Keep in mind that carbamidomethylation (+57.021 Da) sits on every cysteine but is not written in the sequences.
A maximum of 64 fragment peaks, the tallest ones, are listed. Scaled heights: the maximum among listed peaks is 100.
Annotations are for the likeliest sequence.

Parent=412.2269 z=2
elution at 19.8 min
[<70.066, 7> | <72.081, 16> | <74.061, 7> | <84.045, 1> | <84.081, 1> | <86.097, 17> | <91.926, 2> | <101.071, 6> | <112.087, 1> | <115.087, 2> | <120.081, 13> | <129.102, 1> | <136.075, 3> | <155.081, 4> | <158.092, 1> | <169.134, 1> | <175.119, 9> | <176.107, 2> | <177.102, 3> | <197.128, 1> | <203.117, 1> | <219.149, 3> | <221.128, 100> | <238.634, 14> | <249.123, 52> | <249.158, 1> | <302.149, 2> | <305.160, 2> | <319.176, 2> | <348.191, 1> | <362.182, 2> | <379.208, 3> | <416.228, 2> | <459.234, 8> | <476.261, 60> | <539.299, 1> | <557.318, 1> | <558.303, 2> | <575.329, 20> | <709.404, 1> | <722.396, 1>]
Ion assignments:
m/z 70.066: immonium P
m/z 72.081: immonium V
m/z 74.061: a1
m/z 112.087: immonium R-NH3
m/z 120.081: immonium F
m/z 155.081: int(PG)
m/z 158.092: y1-NH3
m/z 169.134: int(VP-CO)
m/z 175.119: y1
m/z 197.128: int(VP)
m/z 221.128: a2
m/z 238.634: y4(2+)
m/z 249.123: b2
m/z 302.149: int(PGF)
m/z 305.160: y2-NH3
m/z 348.191: b3
m/z 362.182: y3-NH3
m/z 379.208: y3
m/z 459.234: y4-NH3
m/z 476.261: y4
m/z 558.303: y5-NH3
m/z 575.329: y5
m/z 722.396: y6
Rank 1: TFVPGFR (98%)
Modifications: none
Molecular formula: C40H58N10O9
Precursor mass error: +0.5 ppm
Intensity explained: 87%
Taxon: Coprothermobacter proteolyticus
Neutral mass: 822.439 Da

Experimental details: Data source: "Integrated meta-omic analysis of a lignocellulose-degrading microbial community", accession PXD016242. Recorded for this sample: organism: SEM1b microbial consortium (Ruminiclostridium thermocellum, Coprothermobacter proteolyticus, Methanothermobacter thermautotrophicus and others); material: cells from culture; medium: spruce cellulose medium; time: 18 h. Protein cleavage by trypsin. Instrument = Q Exactive; fragmentation = HCD.